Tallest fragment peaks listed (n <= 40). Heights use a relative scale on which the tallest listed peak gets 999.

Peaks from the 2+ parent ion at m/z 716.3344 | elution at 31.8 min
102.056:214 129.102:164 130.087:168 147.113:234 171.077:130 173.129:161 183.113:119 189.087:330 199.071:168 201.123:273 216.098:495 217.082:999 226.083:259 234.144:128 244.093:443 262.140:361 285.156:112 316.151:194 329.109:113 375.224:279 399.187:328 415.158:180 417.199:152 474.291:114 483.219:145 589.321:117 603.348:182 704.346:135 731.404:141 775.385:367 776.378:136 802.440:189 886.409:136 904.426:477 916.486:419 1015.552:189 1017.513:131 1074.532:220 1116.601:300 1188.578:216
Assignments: 147.113 (y1), 262.140 (y2), 375.224 (y3), 474.291 (y4), 589.321 (y5), 704.346 (y6), 775.385 (y7), 904.426 (y8), 1017.513 (y9), 1074.532 (y10), 1188.578 (y11), 244.093 (b2), 415.158 (b4), 129.102 (y1-H2O), 130.087 (y1-NH3), 886.409 (y8-H2O), 226.083 (b2-H2O), 216.098 (a2), 285.156 (NGL internal), 102.056 (imm E)
Top candidate: NENGLEADDVIDK
Confidence: 99%
Other possibilities: none in contention
Formula: C58H94N16O26
Error: +1.2 ppm
Intensity explained: 50%
Bonds covered: 11 of 12
Another precursor seems to contribute: SEVTVNAQLQQSK (2+, m/z 716.38): 217.082 (b2), 234.144 (y2), 316.151 (b3), 417.199 (b4), 603.348 (y5), 731.404 (y6), 802.440 (y7), 916.486 (y8), 1015.552 (y9), 1116.601 (y10)

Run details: Peptides were generated by digestion with trypsin. MS/MS fragmentation: HCD.